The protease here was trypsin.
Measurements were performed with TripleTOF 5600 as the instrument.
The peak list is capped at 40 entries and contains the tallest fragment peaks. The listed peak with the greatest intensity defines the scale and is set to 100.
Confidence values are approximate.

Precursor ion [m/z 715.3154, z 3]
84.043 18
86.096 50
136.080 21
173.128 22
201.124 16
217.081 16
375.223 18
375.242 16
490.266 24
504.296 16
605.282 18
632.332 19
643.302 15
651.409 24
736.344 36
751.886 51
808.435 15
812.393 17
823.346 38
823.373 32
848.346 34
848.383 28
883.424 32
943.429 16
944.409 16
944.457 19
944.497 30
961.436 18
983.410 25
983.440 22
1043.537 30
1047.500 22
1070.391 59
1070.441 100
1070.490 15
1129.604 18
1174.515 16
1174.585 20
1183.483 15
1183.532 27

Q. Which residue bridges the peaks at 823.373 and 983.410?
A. Between the peaks lies a gap of 160.037, matching cysteine (C) with carbamidomethylation, for which the residue mass is 160.031.

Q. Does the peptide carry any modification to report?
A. Yes, the peptide is modified: carbamidomethylation on C12.

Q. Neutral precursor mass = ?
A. Computed: 2142.924 Da. Method: (m/z − 1.00728) × 3.

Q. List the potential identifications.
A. MTVDESGQLISC[Carbamidomethyl]SMDDTVR
Match confidence: 99%
Runners-up: nothing close

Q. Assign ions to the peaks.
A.
375.242 y3 +TVR
490.266 y4 +D
605.282 y5 +D
736.344 y6 +M
823.373 y7 +S
983.410 y8 +C[Carbamidomethyl]
1070.441 y9 +S
1183.532 y10 +I
848.346 b8
961.436 b9 +L
943.429 b9-H2O
944.409 b9-NH3
86.096 imm(L/I)